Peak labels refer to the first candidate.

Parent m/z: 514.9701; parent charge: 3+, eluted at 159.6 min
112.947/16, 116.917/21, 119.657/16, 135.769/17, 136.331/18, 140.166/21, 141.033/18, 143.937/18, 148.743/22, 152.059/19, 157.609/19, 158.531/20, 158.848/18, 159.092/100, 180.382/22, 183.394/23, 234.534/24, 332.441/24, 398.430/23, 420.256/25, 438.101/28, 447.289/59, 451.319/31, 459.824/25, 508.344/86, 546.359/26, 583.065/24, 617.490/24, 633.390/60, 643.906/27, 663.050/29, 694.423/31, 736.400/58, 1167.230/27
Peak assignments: 159.092 is W immonium; 508.344 is y2; 633.390 is b4; 447.289 is b2; 736.400 is b5; 451.319 is y1; 694.423 is y3; 546.359 is b3
Likeliest peptide: [TMTpro]-AAVSCLWGK[TMTpro] - 0.99
Molecular formula: C58[13C]14H117N13[15N]4O17S | Error: -0.0 ppm | Matched intensity: 44% | Bond coverage: 7 of 8 | Observed mass: 1541.888 Da

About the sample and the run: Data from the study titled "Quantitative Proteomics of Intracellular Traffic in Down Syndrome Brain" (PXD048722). Derived from Mus musculus. Cortex synaptic (Triton-insoluble) fraction; urea/thiourea extraction, barocycler trypsin digestion, TMTpro 16plex labelling, high-pH reversed-phase fractionation with concatenation; nanoLC C18 on Orbitrap Eclipse with FAIMS (CV -45/-60/-75), HCD MS2. Recorded for this sample: strain: Ts65Dn x B6C3F1 offspring; material: cerebral cortex synaptic fraction; extract: Triton-insoluble synaptic fraction. Protein cleavage by trypsin.